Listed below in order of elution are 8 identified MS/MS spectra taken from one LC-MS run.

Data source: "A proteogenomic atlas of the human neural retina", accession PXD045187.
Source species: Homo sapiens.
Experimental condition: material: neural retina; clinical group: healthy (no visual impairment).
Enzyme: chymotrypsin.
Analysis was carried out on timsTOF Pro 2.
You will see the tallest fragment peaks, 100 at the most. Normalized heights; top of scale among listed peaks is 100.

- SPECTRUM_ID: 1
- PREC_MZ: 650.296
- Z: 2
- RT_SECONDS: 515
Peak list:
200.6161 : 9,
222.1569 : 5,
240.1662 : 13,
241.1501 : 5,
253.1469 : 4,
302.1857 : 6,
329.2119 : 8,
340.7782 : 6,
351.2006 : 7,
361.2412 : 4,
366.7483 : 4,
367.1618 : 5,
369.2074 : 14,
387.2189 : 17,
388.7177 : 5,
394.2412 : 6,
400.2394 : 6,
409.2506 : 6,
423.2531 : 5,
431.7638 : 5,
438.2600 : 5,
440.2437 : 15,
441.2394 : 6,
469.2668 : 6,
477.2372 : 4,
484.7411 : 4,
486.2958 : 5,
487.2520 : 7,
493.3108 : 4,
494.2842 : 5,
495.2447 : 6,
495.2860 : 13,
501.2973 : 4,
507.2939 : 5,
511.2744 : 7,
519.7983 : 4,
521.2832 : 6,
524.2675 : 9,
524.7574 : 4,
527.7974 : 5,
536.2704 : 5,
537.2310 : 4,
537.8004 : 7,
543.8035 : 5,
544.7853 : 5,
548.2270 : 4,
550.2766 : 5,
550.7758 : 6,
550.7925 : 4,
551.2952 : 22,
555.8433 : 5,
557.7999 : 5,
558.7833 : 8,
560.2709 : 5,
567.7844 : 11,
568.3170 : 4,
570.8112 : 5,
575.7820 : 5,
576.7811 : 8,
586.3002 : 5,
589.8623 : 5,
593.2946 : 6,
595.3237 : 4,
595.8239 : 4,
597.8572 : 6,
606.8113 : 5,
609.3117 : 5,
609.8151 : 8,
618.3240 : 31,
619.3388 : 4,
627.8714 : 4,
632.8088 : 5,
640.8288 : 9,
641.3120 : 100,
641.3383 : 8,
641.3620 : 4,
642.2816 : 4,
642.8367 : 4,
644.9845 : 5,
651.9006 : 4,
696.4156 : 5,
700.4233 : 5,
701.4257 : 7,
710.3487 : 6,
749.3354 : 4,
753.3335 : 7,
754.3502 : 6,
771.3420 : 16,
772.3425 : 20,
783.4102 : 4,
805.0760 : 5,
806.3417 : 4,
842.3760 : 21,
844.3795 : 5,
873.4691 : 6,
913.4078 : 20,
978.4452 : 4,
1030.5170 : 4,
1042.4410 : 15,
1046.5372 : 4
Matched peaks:
| m/z | ion |
|---|---|
| 495.2447 | y5 |
| 642.2816 | y6 |
| 771.3420 | y7 |
| 842.3760 | y8 |
| 913.4078 | y9 |
| 1042.4410 | y10 |
| 477.2372 | y5-H2O |
| 753.3335 | y7-H2O |
| 978.4452 | y10-CH4SO |
| 576.7811 | y11-H2O^2 |
| 844.3795 | b8-H2O |
| 641.3120 | parent-H2O^2 |
Suggested sequence: EKEAAEM[Oxidation]GKGSF
Confidence in the match: confident, 99%
Chemical formula: C54H86N14O21S | Share of listed intensity explained: 27% | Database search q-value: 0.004 | Observed mass: 1298.577 Da

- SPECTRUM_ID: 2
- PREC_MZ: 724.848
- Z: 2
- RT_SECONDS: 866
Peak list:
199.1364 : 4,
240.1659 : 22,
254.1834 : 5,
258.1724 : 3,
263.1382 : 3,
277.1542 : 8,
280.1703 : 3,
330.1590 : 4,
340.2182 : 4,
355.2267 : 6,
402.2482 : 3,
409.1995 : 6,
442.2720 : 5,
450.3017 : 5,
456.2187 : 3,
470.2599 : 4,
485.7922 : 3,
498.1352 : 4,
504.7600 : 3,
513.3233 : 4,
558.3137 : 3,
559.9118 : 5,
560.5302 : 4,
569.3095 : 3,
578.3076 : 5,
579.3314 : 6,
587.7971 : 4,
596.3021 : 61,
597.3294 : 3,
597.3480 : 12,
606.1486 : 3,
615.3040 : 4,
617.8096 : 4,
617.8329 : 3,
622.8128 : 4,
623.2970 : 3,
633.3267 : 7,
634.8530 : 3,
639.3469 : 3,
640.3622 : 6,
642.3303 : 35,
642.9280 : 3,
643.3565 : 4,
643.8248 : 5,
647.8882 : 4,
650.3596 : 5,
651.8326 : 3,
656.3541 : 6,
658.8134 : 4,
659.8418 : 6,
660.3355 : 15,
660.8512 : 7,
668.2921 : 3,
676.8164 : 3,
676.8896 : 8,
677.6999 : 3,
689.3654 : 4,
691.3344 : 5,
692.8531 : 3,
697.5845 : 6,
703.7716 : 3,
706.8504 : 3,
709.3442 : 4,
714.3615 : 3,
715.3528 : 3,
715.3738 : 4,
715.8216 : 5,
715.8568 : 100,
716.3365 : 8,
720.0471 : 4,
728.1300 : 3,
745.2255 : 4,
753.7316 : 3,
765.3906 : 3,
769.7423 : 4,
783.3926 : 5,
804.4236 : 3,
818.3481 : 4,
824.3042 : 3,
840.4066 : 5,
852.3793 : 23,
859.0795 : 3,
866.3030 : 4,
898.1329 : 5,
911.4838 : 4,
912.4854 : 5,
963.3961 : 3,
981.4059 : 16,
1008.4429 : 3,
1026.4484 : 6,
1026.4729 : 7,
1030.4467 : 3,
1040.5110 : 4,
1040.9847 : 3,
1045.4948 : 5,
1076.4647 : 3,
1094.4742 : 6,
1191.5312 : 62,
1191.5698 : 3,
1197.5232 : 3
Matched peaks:
| m/z | ion |
|---|---|
| 852.3793 | y8 |
| 981.4059 | y9 |
| 1094.4742 | y10 |
| 1191.5698 | y11 |
| 596.3021 | y11^2 |
| 660.3355 | y12^2 |
| 597.3294 | b5 |
| 911.4838 | b8 |
| 1040.5110 | b9 |
| 642.3303 | b12^2 |
| 963.3961 | y9-H2O |
| 1076.4647 | y10-H2O |
| 651.8326 | y12-NH3^2 |
| 579.3314 | b5-H2O |
| 709.3442 | b6-NH3 |
| 633.3267 | b12-H2O^2 |
| 715.8568 | parent-H2O^2 |
| 716.3365 | parent-NH3^2 |
Suggested sequence: EKPLEEKGEGGEF
Confidence in the match: confident, 99%
Chemical formula: C63H97N15O24 | Share of listed intensity explained: 42% | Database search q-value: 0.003 | Observed mass: 1447.681 Da

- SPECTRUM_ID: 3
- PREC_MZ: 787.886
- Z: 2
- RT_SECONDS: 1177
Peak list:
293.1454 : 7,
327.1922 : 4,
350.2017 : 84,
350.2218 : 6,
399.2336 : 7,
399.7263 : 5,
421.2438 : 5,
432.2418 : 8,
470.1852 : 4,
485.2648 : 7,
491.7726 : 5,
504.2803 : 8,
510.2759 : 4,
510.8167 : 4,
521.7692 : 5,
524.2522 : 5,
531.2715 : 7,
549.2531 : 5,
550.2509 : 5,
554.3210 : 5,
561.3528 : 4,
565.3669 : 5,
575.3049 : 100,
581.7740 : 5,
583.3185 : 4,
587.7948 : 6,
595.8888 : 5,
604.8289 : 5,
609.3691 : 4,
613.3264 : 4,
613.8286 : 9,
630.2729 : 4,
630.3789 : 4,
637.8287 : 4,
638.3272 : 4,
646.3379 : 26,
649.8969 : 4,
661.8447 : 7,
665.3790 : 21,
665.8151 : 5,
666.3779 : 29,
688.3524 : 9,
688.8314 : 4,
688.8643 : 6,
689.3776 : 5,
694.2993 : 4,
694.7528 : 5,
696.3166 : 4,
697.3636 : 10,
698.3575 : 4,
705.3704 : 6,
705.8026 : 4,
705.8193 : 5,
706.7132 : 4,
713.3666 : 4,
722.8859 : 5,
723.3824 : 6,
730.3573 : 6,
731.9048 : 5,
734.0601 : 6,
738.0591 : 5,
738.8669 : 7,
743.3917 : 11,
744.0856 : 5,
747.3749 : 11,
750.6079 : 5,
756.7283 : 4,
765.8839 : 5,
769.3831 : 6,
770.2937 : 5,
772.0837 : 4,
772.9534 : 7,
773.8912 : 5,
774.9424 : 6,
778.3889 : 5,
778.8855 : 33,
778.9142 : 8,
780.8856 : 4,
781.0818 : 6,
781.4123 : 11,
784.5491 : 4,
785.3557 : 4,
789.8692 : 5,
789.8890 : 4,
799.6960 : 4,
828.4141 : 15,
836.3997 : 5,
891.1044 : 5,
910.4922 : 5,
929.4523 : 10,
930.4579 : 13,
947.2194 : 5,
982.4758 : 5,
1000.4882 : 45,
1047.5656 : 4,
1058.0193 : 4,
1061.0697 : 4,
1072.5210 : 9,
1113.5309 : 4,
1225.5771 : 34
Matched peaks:
| m/z | ion |
|---|---|
| 575.3049 | y6 |
| 646.3379 | y7 |
| 747.3749 | y8 |
| 1072.5210 | y11 |
| 828.4141 | b8 |
| 929.4523 | b9 |
| 1000.4882 | b10 |
| 1225.5771 | b13 |
| 613.3264 | b13^2 |
| 661.8447 | b14^2 |
| 697.3636 | b15^2 |
| 982.4758 | b10-H2O |
| 688.3524 | b15-H2O^2 |
| 688.8314 | b15-NH3^2 |
| 778.8855 | parent-H2O^2 |
| 688.8643 | b15-H2O^2 13C |
| 689.3776 | b15-H2O^2 13C2 |
Suggested sequence: SEKSAPEVTAPGAPAY
Confidence in the match: probable, 90%
Chemical formula: C69H107N17O25 | Share of listed intensity explained: 37% | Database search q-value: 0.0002 | Observed mass: 1573.757 Da

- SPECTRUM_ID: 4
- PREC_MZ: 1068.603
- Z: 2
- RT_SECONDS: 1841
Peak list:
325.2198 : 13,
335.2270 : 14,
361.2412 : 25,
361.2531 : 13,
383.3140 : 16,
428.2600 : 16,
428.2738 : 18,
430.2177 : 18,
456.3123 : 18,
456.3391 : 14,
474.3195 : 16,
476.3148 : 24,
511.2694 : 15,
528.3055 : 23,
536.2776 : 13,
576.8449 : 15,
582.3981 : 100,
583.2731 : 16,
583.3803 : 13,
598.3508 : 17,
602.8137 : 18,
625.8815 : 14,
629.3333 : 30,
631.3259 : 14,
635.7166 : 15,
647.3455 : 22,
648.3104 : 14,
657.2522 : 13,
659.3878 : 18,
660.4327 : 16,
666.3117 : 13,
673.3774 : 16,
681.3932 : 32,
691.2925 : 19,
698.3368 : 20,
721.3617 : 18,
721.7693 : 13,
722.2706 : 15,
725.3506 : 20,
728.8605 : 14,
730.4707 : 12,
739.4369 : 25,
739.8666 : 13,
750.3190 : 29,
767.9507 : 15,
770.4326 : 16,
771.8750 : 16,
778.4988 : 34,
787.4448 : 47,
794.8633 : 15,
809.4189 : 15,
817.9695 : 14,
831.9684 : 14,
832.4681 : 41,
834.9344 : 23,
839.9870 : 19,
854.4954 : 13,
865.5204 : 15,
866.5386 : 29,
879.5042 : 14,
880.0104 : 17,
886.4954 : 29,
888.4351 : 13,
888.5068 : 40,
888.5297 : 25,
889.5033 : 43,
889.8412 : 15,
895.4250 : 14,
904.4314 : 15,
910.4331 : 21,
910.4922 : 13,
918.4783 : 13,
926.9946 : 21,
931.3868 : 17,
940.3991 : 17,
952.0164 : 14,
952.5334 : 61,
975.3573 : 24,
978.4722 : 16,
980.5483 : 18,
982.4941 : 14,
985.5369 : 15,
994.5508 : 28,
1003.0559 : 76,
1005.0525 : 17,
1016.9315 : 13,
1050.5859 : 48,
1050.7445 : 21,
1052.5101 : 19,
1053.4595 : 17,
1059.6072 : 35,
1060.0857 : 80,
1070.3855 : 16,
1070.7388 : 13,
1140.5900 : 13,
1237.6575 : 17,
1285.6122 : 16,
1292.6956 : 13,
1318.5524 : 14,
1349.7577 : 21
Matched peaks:
| m/z | ion |
|---|---|
| 659.3878 | y6 |
| 787.4448 | y7 |
| 886.4954 | y8 |
| 985.5369 | y9 |
| 778.4988 | b7 |
| 865.5204 | b8 |
| 625.8815 | b12^2 |
| 1349.7577 | b13 |
| 739.4369 | b14^2 |
| 767.9507 | b15^2 |
| 831.9684 | b16^2 |
| 888.5068 | b17^2 |
| 952.5334 | b18^2 |
| 1003.0559 | b19^2 |
| 770.4326 | y7-NH3 |
| 879.5042 | b17-H2O^2 |
| 880.0104 | b17-NH3^2 |
| 994.5508 | b19-NH3^2 |
| 1059.6072 | parent-H2O^2 |
| 1060.0857 | parent-NH3^2 |
Suggested sequence: IRLAQPVSGTQVVQGQIQTL
Confidence in the match: confident, 98%
Chemical formula: C93H162N28O29 | Share of listed intensity explained: 29% | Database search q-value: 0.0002 | Observed mass: 2135.191 Da

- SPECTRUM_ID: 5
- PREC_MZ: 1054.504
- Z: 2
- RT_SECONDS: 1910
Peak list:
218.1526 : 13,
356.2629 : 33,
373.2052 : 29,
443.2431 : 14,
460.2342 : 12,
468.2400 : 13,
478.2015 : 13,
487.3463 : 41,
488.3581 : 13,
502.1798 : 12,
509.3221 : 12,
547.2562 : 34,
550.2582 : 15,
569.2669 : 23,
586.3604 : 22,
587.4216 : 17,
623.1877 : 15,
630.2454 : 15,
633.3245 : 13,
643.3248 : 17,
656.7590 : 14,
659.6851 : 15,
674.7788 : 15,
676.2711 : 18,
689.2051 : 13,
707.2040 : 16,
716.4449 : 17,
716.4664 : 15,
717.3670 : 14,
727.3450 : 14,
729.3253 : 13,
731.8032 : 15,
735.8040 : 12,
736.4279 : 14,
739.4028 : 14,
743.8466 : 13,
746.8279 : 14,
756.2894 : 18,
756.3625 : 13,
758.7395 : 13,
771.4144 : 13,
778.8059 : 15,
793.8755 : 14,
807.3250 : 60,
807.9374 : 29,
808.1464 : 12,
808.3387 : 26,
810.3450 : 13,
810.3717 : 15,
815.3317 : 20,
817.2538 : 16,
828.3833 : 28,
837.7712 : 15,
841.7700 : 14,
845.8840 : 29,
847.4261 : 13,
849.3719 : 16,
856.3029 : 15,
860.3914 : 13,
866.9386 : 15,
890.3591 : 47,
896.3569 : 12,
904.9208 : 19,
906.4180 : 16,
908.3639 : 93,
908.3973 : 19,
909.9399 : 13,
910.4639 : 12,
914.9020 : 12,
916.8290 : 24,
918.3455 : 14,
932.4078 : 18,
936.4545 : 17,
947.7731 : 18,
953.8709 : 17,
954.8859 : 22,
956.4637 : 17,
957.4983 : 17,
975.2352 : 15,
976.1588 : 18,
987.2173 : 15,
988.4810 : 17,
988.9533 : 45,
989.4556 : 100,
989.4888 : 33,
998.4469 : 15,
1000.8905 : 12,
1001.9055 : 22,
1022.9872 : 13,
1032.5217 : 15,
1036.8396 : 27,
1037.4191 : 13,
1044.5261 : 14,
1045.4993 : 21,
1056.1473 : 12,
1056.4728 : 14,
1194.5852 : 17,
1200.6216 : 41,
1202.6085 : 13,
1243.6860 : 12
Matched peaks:
| m/z | ion |
|---|---|
| 1032.5217 | y9 |
| 1200.6216 | y11 |
| 909.9399 | y17^2 |
| 547.2562 | b6 |
| 676.2711 | b7 |
| 807.3250 | b8 |
| 908.3639 | b9 |
| 932.4078 | b18^2 |
| 988.9533 | b19^2 |
| 356.2629 | y3-NH3 |
| 890.3591 | b9-H2O |
| 1045.4993 | parent-H2O^2 |
| 808.3387 | b8 13C |
| 989.4556 | b19^2 13C |
Suggested sequence: SSDSGIEMTPAESTEVNKIL
Confidence in the match: probable, 90%
Chemical formula: C87H146N22O36S | Share of listed intensity explained: 29% | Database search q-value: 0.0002 | Observed mass: 2106.993 Da

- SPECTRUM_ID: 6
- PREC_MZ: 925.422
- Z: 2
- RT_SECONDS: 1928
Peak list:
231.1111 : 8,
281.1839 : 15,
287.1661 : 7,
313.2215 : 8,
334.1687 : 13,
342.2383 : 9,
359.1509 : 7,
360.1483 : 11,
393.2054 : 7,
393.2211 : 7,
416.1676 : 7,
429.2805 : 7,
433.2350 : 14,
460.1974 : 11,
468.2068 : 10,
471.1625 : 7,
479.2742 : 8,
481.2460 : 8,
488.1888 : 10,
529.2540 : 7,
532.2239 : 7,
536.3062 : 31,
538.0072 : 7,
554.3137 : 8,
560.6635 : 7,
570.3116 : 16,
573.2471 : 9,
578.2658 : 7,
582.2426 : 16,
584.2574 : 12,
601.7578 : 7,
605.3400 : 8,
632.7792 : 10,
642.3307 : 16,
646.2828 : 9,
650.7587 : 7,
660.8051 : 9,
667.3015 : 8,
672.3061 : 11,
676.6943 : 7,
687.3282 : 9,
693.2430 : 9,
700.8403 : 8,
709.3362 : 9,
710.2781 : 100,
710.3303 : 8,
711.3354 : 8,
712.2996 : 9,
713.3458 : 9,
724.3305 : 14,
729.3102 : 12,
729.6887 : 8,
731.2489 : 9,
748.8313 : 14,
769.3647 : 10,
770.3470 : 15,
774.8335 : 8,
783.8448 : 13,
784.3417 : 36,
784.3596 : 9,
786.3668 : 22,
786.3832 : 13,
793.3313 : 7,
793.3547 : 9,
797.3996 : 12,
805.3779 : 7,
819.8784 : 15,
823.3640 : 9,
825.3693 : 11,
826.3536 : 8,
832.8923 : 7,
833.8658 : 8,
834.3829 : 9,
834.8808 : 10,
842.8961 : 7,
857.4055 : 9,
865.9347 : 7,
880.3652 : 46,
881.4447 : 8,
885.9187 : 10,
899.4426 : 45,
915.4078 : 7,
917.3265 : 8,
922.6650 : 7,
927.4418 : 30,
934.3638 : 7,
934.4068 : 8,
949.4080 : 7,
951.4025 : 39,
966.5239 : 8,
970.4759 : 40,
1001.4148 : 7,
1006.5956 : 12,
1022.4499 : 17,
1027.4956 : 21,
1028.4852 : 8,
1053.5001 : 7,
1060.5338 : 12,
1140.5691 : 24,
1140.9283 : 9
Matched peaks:
| m/z | ion |
|---|---|
| 710.2781 | y6 |
| 823.3640 | y7 |
| 880.3652 | y8 |
| 951.4025 | y9 |
| 786.3668 | b7 |
| 899.4426 | b8 |
| 970.4759 | b9 |
| 1027.4956 | b10 |
| 1140.5691 | b11 |
| 693.2430 | y6-NH3 |
| 934.3638 | y9-NH3 |
| 881.4447 | b8-H2O |
| 1028.4852 | b10 13C |
Suggested sequence: LAQQESEIAGIENDEGF
Confidence in the match: probable, 90%
Chemical formula: C78H120N20O32 | Share of listed intensity explained: 30% | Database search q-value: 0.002 | Observed mass: 1848.829 Da

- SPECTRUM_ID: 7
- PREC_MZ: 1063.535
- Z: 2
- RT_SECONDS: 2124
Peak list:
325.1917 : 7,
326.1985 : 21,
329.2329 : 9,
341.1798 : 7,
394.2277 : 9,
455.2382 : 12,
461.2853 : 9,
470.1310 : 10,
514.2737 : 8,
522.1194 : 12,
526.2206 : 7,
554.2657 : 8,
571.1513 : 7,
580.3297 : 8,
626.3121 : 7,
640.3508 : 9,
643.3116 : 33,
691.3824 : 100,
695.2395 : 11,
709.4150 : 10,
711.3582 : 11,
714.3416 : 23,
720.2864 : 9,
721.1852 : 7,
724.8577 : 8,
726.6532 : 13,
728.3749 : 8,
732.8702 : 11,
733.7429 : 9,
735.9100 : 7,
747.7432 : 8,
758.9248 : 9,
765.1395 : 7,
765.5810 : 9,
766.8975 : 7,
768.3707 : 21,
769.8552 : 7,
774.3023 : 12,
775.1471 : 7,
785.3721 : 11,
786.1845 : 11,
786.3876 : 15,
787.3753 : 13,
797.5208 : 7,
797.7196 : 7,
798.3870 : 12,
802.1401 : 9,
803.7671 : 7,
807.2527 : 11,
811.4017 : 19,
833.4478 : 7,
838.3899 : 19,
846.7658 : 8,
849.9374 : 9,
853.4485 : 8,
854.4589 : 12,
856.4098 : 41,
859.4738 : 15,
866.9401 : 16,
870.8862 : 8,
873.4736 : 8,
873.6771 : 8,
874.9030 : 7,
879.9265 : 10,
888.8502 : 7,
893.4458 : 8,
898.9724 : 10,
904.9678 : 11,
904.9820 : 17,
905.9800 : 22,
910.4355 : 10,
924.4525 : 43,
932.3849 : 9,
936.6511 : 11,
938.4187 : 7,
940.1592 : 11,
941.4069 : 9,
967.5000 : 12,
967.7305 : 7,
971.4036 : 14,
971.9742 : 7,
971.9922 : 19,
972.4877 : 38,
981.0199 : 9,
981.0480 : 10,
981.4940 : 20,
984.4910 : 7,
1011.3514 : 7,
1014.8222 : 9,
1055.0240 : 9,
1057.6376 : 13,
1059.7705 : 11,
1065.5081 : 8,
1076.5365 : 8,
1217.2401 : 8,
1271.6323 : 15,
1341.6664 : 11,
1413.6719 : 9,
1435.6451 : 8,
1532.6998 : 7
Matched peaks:
| m/z | ion |
|---|---|
| 691.3824 | y6 |
| 833.4478 | y8 |
| 1341.6664 | y13 |
| 904.9820 | y18^2 |
| 643.3116 | b6 |
| 714.3416 | b7 |
| 785.3721 | b8 |
| 856.4098 | b9 |
| 1532.6998 | b16 |
| 766.8975 | b16^2 |
| 866.9401 | b18^2 |
| 924.4525 | b19^2 |
| 981.0199 | b20^2 |
| 526.2206 | b5-H2O |
| 838.3899 | b9-H2O |
| 971.9922 | b20-H2O^2 |
| 972.4877 | b20-NH3^2 |
| 1055.0240 | parent-NH3^2 |
| 341.1798 | internal KPD |
Suggested sequence: ESTPEVAAAPKPDAAPSIDLF
Confidence in the match: confident, 99%
Chemical formula: C95H148N22O33 | Share of listed intensity explained: 34% | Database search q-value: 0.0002 | Observed mass: 2125.055 Da

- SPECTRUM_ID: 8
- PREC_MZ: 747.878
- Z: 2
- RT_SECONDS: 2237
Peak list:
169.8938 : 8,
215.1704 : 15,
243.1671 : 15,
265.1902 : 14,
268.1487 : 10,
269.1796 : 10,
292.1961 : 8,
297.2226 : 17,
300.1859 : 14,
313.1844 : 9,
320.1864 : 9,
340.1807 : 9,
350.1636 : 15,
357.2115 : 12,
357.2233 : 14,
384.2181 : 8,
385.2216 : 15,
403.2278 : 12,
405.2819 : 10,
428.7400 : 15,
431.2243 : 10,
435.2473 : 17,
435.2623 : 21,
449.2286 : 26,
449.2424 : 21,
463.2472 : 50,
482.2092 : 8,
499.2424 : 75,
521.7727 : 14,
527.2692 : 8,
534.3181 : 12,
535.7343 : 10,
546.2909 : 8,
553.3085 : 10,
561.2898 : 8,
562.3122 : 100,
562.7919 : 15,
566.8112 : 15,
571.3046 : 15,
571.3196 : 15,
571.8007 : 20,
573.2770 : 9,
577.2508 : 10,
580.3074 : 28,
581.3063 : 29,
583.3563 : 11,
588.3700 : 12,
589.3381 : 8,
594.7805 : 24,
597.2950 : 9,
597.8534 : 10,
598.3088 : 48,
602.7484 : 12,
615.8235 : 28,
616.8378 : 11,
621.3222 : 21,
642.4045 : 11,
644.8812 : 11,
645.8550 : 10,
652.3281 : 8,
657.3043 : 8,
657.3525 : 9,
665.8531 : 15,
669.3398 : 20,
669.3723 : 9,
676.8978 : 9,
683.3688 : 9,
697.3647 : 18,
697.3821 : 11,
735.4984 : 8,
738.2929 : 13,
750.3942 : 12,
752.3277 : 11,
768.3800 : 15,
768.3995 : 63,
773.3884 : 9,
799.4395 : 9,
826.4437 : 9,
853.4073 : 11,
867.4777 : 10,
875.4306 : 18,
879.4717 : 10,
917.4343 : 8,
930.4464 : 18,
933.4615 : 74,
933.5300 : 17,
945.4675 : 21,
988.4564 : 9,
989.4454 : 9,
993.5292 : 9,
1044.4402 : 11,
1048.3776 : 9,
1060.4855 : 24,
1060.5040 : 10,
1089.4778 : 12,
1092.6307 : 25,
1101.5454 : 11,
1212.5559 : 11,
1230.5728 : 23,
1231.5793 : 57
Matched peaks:
| m/z | ion |
|---|---|
| 435.2623 | y4 |
| 621.3222 | y6 |
| 933.4615 | y9 |
| 945.4675 | b9 |
| 1060.4855 | b10 |
| 1230.5728 | b12 |
| 1212.5559 | b12-H2O |
Suggested sequence: IEGYVPSQADVAVF
Confidence in the match: probable, 90%
Chemical formula: C69H103N15O22 | Share of listed intensity explained: 12% | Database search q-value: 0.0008 | Observed mass: 1493.741 Da